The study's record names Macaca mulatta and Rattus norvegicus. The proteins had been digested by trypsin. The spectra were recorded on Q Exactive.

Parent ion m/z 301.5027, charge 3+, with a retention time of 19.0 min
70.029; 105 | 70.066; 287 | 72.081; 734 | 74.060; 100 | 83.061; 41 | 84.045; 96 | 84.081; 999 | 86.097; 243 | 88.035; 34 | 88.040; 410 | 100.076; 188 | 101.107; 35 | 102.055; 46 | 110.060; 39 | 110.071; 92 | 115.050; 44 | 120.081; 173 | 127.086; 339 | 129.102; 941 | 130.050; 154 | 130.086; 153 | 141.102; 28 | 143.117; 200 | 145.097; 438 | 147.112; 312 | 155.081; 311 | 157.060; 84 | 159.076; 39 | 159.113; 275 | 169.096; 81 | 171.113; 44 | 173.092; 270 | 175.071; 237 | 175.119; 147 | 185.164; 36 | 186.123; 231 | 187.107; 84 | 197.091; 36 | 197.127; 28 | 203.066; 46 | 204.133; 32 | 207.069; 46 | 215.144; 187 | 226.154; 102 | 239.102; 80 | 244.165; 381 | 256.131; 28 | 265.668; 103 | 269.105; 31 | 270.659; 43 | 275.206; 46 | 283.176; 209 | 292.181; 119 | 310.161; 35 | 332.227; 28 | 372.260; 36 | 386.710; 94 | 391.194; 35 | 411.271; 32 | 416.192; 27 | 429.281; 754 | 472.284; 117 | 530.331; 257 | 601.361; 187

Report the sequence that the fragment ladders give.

The 3+ precursor at m/z 301.5027 corresponds to a neutral mass of 901.486 Da.

The y ladder begins at 19.018 (water plus a proton) and is read from the C-terminus:
y1 147.112: +128.094 = K
y2 244.165: +97.053 = P
y3 372.260: +128.095 = K
y4 429.281: +57.021 = G
y5 530.331: +101.050 = T
y6 601.361: +71.030 = A
Final y -> MH+: 301.13 = a gap, not read here

Result: [gap 301.13]ATGKPK, incomplete where a mass is shown.

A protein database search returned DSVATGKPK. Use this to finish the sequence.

Gap 301.13 -> DSV (301.127)
Its calculated mass is 901.487 Da, and the precursor gives 901.486.

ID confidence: 99%
Peak assignments: 84.08 (Imm-K-NH3), 129.10 (y1-H2O), 429.28 (y4), 72.08 (Imm-V), 88.04 (a1), 244.17 (y2), 147.11 (y1), 70.07 (Imm-P), 530.33 (y5), 175.07 (a2), 283.18 (internal-GKP), 215.14 (y4++), 601.36 (y6), 130.09 (y1-NH3), 292.18 (y6-H2O++), 265.67 (y5++), 226.15 (y2-H2O), 74.06 (y1++), 203.07 (b2), 372.26 (y3), 101.11 (Imm-K), 411.27 (y4-H2O)